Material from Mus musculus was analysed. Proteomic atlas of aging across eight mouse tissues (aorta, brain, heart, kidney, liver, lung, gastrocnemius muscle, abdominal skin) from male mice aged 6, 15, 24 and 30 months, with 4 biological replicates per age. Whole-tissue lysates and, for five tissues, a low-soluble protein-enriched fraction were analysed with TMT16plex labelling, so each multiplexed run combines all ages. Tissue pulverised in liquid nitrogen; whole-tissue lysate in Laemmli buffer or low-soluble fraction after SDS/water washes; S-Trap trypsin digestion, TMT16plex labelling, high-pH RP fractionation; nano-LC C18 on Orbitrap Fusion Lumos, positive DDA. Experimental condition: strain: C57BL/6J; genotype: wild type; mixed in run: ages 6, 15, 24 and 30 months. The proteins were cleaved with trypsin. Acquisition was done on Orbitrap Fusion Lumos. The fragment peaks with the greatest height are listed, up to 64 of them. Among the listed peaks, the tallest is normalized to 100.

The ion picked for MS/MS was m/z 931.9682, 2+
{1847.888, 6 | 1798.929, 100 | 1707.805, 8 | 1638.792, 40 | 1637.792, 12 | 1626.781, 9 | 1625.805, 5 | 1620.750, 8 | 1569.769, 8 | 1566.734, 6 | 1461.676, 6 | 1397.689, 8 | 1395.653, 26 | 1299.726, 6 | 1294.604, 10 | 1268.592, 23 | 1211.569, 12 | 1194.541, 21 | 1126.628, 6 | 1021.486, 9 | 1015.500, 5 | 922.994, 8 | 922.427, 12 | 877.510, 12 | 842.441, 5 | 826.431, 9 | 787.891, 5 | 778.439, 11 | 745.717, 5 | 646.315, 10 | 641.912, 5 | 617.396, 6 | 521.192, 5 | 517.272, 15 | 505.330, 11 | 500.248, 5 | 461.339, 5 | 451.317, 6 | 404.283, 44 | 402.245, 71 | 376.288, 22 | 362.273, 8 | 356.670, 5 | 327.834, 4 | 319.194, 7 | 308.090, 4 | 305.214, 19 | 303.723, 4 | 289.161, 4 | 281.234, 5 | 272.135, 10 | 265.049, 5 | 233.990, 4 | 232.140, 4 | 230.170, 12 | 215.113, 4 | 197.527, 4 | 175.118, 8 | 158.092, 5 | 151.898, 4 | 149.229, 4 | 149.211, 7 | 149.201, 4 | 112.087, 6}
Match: (+304.21)-VTM(+15.99)W(+3.99)VFEEDIGGR (0.90)
Mods: a TMTpro tag on the N-terminus, oxidation on M3 and oxidation to kynurenine on W4
Chemical formula: C76[13C]7H128N18[15N]2O26S
Calculated monoisotopic mass: 1861.9205 Da
Precursor mass error: +0.7 ppm
Intensity explained: 49%
From protein: Glycerol-3-phosphate dehydrogenase [NAD(+)], cytoplasmic (Gpd1, P13707)
Residues: 36-48
Organism: Mus musculus
Precursor neutral mass: 1861.922 Da
What each peak is:
  112.09 imm R-NH3
  158.09 y1-NH3
  175.12 y1
  215.11 y2-NH3
  232.14 y2
  272.14 y3-NH3
  289.16 y3
  305.21 intact tag
  376.29 a1
  402.25 y4
  404.28 b1
  500.25 y5-NH3
  505.33 b2
  517.27 y5
  646.32 y6
  778.44 b4-CH4SO
  842.44 b4
  877.51 b5-CH4SO
  922.43 y8
  1021.49 y9
  1194.54 y10-NH3
  1211.57 y10
  1294.60 y11-CH4SO
  1395.65 y12-CH4SO
  1397.69 b9-CH4SO
  1461.68 b9